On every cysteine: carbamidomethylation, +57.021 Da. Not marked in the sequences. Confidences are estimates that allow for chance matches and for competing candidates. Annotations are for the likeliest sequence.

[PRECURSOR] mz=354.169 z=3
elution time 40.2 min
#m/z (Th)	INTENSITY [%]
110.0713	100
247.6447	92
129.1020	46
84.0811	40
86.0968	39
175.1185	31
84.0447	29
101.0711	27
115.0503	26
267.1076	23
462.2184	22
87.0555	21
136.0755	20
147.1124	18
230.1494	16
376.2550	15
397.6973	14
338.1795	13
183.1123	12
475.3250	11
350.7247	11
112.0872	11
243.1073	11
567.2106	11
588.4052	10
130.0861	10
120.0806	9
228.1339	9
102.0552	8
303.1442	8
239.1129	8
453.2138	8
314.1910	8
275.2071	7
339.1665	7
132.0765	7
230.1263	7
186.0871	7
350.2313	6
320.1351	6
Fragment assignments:
ion	m/z
y1	175.1185
y3++	247.6447
y6++	397.6973
y7++	462.2184
b2	267.1076
b5	567.2106
y2-NH3	314.1910
y7-H2O++	453.2138
b3-H2O	320.1351
a2	239.1129
internal-AN	186.0871
imm E-H2O	84.0447
imm N	87.0555
imm E	102.0552
imm H	110.0713
imm R-NH3	112.0872
imm Y	136.0755
Candidate: HEANDYRR 0.99
Modified residues: none
Molecular formula: C43H65N17O15
Bonds covered: 4 of 7
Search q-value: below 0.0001
Order not shown by the fragments: A3-D5, Y6-R7
Probable second peptide in the scan: GGQVQIVTKK, charge 3, m/z 353.22; its peaks: b2 115.0503, y1 147.1124, b3 243.1073, y2 275.2071, y3 376.2550, y4 475.3250, y5 588.4052

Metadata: Species listed for the study: Macaca mulatta and Rattus norvegicus. Conditions of this sample: material: dorsolateral prefrontal cortex; time: 28.6 years of age; age group: aged; extract: heat-stable fraction, total lysate (unenriched). Proteins were proteolysed with trypsin. Instrument for these spectra: Q Exactive.